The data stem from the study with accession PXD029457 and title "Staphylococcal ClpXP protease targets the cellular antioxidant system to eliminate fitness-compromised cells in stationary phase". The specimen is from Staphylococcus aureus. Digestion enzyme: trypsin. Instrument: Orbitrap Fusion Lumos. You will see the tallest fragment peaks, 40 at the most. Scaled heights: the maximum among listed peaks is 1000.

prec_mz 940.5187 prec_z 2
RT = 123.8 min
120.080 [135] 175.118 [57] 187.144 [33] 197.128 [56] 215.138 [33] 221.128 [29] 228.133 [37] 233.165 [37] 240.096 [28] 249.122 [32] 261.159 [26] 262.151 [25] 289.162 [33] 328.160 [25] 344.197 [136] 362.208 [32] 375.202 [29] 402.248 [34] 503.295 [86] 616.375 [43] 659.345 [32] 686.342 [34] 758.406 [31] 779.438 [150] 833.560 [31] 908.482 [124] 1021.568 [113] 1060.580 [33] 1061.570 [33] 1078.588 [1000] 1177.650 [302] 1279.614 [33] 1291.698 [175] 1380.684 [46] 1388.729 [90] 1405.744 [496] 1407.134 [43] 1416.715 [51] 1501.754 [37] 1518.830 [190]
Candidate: LTFLNNVGLEYLTLNR (prob. 0.99)
Mods: none
Formula: C86H138N22O25
Calculated monoisotopic mass: 1879.0203 Da
Mass error: +1.3 ppm
Explained intensity: 91%
Bonds covered: 14 of 15
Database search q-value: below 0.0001
Taxon: Staphylococcus aureus
Precursor neutral mass: 1879.023 Da
Order not fixed by the main ion series: L1-T2
Peak assignments:
ion	m/z
y9	1078.588
y12	1405.744
y10	1177.650
y13	1518.830
y11	1291.698
y6	779.438
b3-H2O	344.197
immonium F	120.080
y7	908.482
y8	1021.568
y12-NH3	1388.729
y4	503.295
y1	175.118
b2-H2O	197.128
y5	616.375
int FL-CO	233.165
int LN	228.133
y3	402.248
b6-NH3	686.342
y2	289.162
y9-H2O	1060.580
a2	187.144
b2	215.138
y9-NH3	1061.570
int TF	249.122
b3	362.208
int TF-CO	221.128
int FLN	375.202
int FL	261.159
int NNV	328.160